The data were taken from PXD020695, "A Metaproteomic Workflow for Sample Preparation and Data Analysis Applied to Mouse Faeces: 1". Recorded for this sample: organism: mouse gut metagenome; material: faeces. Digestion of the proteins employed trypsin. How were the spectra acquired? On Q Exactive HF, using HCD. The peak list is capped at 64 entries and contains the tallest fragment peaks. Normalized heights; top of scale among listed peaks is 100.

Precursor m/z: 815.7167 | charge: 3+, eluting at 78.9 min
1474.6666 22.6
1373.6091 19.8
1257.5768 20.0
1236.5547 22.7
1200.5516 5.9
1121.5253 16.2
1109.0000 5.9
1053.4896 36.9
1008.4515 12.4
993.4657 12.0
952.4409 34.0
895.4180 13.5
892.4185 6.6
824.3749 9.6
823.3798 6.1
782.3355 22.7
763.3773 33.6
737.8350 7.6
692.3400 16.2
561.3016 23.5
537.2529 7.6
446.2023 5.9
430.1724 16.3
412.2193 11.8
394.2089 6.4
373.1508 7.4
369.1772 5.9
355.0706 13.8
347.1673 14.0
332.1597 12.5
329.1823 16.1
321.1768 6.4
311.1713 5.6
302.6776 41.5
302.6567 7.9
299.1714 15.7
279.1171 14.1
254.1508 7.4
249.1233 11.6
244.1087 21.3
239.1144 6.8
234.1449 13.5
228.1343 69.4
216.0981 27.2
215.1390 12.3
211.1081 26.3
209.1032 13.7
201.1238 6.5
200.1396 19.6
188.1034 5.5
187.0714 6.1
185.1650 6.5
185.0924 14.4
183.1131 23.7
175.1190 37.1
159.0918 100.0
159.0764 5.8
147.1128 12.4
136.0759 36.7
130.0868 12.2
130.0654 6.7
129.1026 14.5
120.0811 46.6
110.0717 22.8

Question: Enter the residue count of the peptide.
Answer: It has 21 residues.

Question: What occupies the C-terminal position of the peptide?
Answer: Arginine, written R.

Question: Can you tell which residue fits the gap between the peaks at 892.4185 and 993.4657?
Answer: Peak-to-peak difference 101.0472; matches threonine (T), residue mass 101.0477.

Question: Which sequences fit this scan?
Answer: IDTTFMYVTHDQTEAMTLGDR
Estimated confidence: 90%

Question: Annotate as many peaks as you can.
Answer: {"immonium H": 110.0717, "immonium F": 120.0811, "immonium Y": 136.0759, "y1": 175.1190, "a2": 201.1238, "b2-H2O": 211.1081, "y3": 347.1673, "y5": 561.3016, "y6": 692.3400, "y13²⁺": 737.8350, "y7": 763.3773, "y8": 892.4185, "y9": 993.4657, "y19²⁺": 1109.0000, "y10": 1121.5253, "y11": 1236.5547, "y12": 1373.6091, "y13": 1474.6666}